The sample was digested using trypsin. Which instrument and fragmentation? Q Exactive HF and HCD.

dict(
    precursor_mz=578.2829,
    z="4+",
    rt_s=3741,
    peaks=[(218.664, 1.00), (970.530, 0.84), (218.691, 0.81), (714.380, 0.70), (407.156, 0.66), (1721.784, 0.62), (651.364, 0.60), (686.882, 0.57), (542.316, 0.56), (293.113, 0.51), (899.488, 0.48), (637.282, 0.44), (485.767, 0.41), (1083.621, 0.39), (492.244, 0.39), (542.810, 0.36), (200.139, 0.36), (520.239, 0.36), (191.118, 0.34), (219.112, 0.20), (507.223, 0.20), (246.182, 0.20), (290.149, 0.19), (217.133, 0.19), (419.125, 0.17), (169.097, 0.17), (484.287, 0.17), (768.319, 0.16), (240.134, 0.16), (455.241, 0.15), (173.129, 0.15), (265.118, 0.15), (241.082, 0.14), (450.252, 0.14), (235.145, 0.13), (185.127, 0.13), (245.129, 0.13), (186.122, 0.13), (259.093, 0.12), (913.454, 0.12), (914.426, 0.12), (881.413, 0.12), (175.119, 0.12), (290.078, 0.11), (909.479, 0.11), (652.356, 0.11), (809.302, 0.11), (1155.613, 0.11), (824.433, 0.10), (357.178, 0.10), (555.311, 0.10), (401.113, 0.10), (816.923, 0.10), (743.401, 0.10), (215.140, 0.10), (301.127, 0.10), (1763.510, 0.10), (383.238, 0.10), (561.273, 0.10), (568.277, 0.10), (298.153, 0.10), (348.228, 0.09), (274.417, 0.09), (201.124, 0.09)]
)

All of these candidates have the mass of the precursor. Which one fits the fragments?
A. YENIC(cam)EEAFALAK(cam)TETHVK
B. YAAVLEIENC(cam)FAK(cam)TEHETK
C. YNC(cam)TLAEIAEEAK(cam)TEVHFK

YENIC(cam)EEAFALAK(cam)TETHVK, choice A. Counting the matched b and y ions gives 16 for A, 0 for B and 0 for C.

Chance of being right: 0.90
Ion assignments:
970.53 y_8
714.38 y_6
407.16 b_3
651.36 y_11^2+
686.88 y_12^2+
542.32 y_9^2+
293.11 b_2
899.49 y_7
485.77 y_8^2+
1083.62 y_9
492.24 a_4
520.24 b_4
191.12 internal AF-CO
219.11 internal AF
246.18 y_2
290.15 internal AFA
419.13 internal C(cam)EE
484.29 y_4
265.12 a_2
241.08 internal EE-H2O
450.25 y_7^2+
185.13 internal AL
259.09 internal EE
290.08 internal C(cam)E
809.30 b_6
357.18 internal ENI
401.11 internal C(cam)EE-H2O
383.24 y_3